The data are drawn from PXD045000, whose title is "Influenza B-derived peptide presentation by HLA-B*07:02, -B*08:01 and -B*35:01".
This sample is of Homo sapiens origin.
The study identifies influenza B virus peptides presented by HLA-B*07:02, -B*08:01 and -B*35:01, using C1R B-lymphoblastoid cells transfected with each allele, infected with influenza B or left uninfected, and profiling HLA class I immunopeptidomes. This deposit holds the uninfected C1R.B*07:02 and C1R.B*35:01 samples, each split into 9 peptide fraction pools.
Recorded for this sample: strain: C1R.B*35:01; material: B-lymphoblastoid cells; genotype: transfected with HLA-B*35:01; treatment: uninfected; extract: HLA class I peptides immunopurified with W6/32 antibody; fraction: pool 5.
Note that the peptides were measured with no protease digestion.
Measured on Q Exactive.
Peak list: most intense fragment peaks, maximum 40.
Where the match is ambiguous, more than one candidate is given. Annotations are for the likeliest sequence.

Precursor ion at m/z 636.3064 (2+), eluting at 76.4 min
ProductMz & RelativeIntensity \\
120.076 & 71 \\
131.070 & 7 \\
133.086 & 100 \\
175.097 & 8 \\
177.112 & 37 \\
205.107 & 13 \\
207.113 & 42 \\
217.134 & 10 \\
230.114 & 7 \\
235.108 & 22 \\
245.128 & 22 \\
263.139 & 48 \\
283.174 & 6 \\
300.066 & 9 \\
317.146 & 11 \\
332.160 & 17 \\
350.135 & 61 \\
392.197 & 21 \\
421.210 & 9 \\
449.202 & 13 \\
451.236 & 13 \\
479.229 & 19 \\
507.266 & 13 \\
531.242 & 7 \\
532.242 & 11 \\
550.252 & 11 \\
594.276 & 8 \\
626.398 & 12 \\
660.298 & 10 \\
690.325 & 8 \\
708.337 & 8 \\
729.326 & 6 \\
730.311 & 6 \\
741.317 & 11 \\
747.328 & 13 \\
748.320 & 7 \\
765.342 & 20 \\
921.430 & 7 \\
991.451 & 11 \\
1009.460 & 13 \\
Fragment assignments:
  263.139 y2 +FP
  507.266 y4 +PF
  235.108 b2 +SF
  350.135 b3 +D
  449.202 b4 +V
  550.252 b5 +T
  765.342 b7 +QS
  1009.460 b9 +PF
  245.128 y2-H2O
  392.197 y3-H2O
  532.242 b5-H2O
  660.298 b6-H2O
  747.328 b7-H2O
  748.320 b7-NH3
  991.451 b9-H2O
  207.113 a2
  421.210 a4
  317.146 TQS internal
  332.160 SPF internal
  479.229 SPFF internal
Proposed peptide: SFDVTQSPFFP (99%)
Molecular formula: C61H82N12O18
Source protein: Retrotransposon-derived protein PEG10 (PEG10, Q86TG7)
Position in protein: 431-441
Organism: Homo sapiens
Residues the ladder does not order: S1-F2, Q6-S7, P8-F9, F10-P11